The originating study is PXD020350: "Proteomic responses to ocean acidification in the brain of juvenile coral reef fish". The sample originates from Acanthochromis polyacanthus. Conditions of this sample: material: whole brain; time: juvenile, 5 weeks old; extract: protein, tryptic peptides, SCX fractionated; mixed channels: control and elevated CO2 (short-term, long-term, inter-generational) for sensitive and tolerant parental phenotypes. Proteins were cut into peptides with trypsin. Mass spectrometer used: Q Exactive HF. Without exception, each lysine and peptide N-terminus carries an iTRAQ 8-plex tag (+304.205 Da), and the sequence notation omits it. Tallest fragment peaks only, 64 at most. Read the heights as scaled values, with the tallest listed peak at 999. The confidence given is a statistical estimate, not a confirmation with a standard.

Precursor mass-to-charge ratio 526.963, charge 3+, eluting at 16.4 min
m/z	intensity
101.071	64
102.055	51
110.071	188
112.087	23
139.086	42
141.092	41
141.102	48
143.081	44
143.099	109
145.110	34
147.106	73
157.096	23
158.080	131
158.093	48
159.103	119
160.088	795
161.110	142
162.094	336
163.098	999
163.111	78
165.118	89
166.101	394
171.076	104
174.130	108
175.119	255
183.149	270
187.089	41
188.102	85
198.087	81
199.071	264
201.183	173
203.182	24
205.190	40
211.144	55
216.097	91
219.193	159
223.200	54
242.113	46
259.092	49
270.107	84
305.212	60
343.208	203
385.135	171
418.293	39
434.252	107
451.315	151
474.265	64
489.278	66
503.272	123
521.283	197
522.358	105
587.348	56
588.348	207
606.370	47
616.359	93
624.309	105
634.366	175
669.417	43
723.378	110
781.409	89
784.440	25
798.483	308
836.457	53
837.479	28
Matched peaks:
| m/z | ion |
|---|---|
| 175.119 | y1 +R |
| 489.278 | y4 +QSV |
| 588.348 | y5 +V |
| 798.483 | y7 +PI |
| 434.252 | b1 +E |
| 521.283 | b2 +S |
| 634.366 | b3 +L |
| 781.409 | b4 +M[Oxidation] |
| 158.093 | y1-NH3 |
| 343.208 | y3-H2O |
| 503.272 | b2-H2O |
| 616.359 | b3-H2O |
| 606.370 | a3 |
| 101.071 | imm. Q |
| 102.055 | imm. E |
| 112.087 | imm. R-NH3 |
| 305.212 | cleaved tag |
Proposed sequence: ESLM[Oxidation]PIVQSVR (99%)
Modifications: oxidation on M4; Chemical formula: C61[13C]7H119N18[15N]O21S; Calculated mass: 1577.8754 Da; Share of listed intensity explained: 25%; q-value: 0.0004; Taxon: Acanthochromis polyacanthus